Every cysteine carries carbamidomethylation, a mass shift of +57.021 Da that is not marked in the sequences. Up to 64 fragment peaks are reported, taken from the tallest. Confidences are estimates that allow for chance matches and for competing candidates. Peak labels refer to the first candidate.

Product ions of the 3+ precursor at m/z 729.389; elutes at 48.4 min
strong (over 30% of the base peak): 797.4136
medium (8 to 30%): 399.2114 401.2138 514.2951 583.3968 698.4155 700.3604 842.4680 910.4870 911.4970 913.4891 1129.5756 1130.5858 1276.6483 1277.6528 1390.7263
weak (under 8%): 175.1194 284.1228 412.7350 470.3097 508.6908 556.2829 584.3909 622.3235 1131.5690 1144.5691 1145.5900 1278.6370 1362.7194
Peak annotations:
175.12 → y1 +R
401.21 → y3 +PE
514.30 → y4 +L
700.36 → y6 +GE
797.41 → y7 +P
399.21 → y7(2+)
910.49 → y8 +L
470.31 → b4
583.40 → b5 +I
698.42 → b6 +D
842.47 → b8 +SG
1129.58 → b11 +ATD
1276.65 → b12 +F
412.74 → b8-H2O(2+)
556.28 → b11-H2O(2+)
284.12 → int PGE
911.50 → y8 M+1
1130.59 → b11 M+1
1277.65 → b12 M+1
Assignment: RVTIIDSGATDFLPGELPER
Confidence: secure, 99%
Monoisotopic mass: 2185.1379 Da; Intensity explained: 86%; Protein match: DNA-directed RNA polymerase subunit beta' (rpoC, A0A9R0U633); Protein positions: 1149-1168

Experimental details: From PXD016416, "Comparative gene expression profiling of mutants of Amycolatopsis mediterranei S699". Organism: Amycolatopsis mediterranei S699. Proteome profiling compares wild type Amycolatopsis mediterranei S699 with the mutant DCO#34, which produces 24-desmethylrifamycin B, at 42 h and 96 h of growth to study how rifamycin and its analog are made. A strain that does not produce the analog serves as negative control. The sample: material: cells. Enzymatic digestion was performed using trypsin. Instrument | Q Exactive.